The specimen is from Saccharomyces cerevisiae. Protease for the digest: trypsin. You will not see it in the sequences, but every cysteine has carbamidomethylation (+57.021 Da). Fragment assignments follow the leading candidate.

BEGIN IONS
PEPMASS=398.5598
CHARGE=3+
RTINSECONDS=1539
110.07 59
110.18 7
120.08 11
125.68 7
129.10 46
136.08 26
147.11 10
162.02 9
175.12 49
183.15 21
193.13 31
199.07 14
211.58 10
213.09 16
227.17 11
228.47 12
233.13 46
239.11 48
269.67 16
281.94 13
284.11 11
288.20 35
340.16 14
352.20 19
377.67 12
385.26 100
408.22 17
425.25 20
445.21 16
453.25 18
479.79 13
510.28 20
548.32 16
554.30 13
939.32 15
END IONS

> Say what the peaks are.
110.07 Imm-H; 175.12 y1; 193.13 y3(2+); 239.11 internal TH; 288.20 y2; 340.16 internal THT; 352.20 b3; 385.26 y3; 425.25 a4; 453.25 b4; 510.28 b9(2+); 548.32 b5-18

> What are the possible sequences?
LTHTIENPLR (confidence 99%)

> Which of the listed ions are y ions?
y1, y2 and y3.

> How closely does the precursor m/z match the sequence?
Theoretical m/z 398.5594; mass error +1.0 ppm.

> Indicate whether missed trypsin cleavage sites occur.
None present.

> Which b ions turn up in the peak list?
b3, b4 and b9.